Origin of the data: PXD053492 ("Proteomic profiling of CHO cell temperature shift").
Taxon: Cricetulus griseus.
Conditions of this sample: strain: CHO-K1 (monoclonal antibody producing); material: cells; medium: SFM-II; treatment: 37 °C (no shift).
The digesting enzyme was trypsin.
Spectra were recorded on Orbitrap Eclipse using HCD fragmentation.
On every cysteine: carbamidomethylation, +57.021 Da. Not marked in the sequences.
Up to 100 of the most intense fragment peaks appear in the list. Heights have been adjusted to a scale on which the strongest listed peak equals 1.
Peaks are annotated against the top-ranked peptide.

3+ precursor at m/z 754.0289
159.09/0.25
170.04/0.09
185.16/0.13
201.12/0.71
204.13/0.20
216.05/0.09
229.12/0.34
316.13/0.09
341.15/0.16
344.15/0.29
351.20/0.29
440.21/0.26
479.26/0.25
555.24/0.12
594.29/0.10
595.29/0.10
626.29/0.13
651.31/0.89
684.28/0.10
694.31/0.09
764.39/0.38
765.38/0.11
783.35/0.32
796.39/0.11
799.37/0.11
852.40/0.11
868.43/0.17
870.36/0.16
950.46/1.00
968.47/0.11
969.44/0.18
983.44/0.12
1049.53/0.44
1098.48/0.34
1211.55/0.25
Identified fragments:
- imm W, 159.09
- a2, 201.12
- y2, 204.13
- b2, 229.12
- internal WE, 316.13
- internal PNE, 341.15
- b3, 344.15
- y3, 351.20
- internal LDPN, 440.21
- y5, 479.26
- b5, 555.24
- y6, 594.29
- internal PNEVW, 626.29
- y7, 651.31
- b6, 684.28
- y8, 764.39
- b7, 783.35
- y10, 950.46
- b8, 969.44
- y11, 1049.53
- b9, 1098.48
- b10, 1211.55
Peptide: DLDPNEVWEIVGELGDGAFGK [99%]
Error: -2.1 ppm | Intensity explained: 83% | Bonds covered: 15 of 20 | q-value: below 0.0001 | Stretches of unproven order: D1-L2, P4-N5, G12-E13, G17-A18, G20-K21